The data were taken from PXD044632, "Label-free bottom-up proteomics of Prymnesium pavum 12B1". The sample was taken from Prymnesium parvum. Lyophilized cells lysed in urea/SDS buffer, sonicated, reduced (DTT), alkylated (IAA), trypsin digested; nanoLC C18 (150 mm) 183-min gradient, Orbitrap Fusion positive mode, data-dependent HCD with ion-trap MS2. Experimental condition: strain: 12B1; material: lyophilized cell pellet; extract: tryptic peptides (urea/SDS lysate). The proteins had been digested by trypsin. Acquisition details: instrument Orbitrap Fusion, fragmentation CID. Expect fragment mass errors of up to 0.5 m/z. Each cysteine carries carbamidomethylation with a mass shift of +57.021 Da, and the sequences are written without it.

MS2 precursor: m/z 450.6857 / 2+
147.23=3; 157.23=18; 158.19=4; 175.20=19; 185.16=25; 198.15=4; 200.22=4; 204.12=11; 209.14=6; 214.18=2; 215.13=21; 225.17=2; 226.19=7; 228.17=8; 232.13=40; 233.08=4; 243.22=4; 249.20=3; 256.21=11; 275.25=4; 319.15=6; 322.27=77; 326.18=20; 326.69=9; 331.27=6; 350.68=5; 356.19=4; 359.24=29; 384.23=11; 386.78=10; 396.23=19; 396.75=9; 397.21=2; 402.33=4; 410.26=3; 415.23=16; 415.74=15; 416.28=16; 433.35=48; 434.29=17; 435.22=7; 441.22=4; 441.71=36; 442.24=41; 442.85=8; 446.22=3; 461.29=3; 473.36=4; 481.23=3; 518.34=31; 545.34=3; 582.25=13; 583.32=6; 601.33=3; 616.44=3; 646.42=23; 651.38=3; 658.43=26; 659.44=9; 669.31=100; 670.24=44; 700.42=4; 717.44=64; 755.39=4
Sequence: ACSFCAGK
Chance of being right: 0.99
Mods: only the fixed ones
Monoisotopic mass: 899.3630 Da
Intensity explained: 29%
Bond coverage: 5 of 7
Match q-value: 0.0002
Peak assignments:
669.31  y6
670.24  y6 isotope
232.13  b2
441.71  p-H2O++
415.23  y7++
582.25  y5
204.12  y2 or a2
319.15  b3
583.32  y5 isotope
275.25  y3
147.23  y1
651.38  y6-H2O
214.18  b2-H2O